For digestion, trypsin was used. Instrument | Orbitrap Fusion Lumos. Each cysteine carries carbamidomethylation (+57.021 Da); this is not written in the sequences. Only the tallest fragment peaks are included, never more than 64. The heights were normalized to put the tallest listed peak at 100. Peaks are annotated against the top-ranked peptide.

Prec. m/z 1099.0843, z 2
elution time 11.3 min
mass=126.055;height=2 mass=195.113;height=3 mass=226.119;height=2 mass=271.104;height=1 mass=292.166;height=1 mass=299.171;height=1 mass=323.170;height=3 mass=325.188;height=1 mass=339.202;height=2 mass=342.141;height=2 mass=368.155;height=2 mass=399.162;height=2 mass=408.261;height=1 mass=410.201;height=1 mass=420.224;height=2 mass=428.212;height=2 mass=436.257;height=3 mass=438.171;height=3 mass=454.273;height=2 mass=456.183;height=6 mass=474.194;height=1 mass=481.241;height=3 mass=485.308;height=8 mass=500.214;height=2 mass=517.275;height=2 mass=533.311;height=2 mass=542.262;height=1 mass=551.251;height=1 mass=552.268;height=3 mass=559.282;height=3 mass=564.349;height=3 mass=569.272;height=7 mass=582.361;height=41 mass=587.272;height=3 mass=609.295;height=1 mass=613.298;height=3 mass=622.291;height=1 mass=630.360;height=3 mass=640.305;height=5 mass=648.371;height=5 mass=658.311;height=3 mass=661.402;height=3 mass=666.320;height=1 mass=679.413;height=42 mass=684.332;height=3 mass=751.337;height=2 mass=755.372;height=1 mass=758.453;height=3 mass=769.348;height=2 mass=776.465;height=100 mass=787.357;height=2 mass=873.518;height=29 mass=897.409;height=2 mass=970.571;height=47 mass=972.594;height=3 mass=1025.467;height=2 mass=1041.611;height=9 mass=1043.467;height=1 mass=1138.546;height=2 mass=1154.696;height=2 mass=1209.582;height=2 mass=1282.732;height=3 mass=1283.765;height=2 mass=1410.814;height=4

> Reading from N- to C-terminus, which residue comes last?
Lysine [K].

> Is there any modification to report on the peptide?
No modifications to list.

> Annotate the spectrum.
y4 = 485.31, y5 = 582.36, y6 = 679.41, y7 = 776.47, y8 = 873.52, y9 = 970.57, y10 = 1041.61, y11 = 1154.70, y15 = 1410.81, b7 = 474.19, b8 = 587.27, b9 = 658.31, b10 = 787.36, b14 = 1043.47, b4-H2O = 271.10, b5-H2O = 342.14, b6-H2O = 399.16, b7-H2O = 456.18, b8-H2O = 569.27, b9-H2O = 640.31, b10-H2O = 769.35, b12-H2O = 897.41, b14-H2O = 1025.47, b15-H2O = 1138.55, b16-H2O = 1209.58, a8 = 559.28, internal PP = 195.11, internal PQ = 226.12, internal PPP = 292.17, internal AGGL = 299.17, internal PPQ = 323.17, internal PQI = 339.20, internal PPPQ = 420.22, internal PPQI = 436.26, internal PPPPQ = 517.28, internal PPPQI = 533.31, internal PPPPQI = 630.36

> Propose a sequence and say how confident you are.
SGGSAGGLAEGAGALAPPPPPPQIK, secure